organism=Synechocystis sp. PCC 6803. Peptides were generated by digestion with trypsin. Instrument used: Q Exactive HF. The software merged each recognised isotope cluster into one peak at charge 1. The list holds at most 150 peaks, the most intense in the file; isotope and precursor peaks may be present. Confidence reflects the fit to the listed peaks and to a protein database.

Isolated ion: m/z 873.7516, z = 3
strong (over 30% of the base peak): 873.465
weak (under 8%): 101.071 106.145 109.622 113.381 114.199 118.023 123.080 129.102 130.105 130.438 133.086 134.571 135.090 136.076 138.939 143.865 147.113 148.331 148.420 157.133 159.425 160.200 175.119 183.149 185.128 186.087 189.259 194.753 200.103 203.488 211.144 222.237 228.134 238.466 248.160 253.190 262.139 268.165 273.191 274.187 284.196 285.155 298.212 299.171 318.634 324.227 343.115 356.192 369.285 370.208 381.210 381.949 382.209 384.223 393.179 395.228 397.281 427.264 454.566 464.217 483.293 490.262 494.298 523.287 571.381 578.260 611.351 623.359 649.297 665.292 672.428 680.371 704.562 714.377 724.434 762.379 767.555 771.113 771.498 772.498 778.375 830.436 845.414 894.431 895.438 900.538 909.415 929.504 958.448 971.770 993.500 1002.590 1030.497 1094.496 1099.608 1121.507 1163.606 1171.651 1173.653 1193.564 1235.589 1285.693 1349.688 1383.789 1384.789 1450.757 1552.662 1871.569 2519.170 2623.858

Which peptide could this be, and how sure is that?
AIAQVGAISAGNDEEVGQM[Oxidation]IANAMDK
Probability correct: 99%
Not ruled out: n/a

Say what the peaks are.
147.113 (y1 +K) | 262.139 (y2 +D) | 393.179 (y3 +M) | 464.217 (y4 +A) | 578.260 (y5 +N) | 649.297 (y6 +A) | 762.379 (y7 +I) | 909.415 (y8 +M[Oxidation]) | 1094.496 (y10 +GQ) | 1193.564 (y11 +V) | 185.128 (b2 +AI) | 384.223 (b4 +AQ) | 483.293 (b5 +V) | 611.351 (b7 +GA) | 724.434 (b8 +I) | 129.102 (y1-H2O) | 845.414 (y8-CH4SO) | 1030.497 (y10-CH4SO) | 523.287 (b6-NH3) | 157.133 (a2) | 228.134 (int. VGA) | 285.155 (int. QVG) | 299.171 (int. AQV) | 356.192 (int. AQVG) | 370.208 (int. IANA) | 101.071 (imm Q) | 130.105 (y1-H2O iso1)

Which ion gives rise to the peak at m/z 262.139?
The m/z 262.139 peak is y2, meaning the last 2 residues (DK), charge 1+.

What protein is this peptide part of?
Chaperonin GroEL 1 (groEL1, Q05972), residues 142 to 167.

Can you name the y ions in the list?
y1, y2, y3, y4, y5, y6, y7, y8, y10 and y11.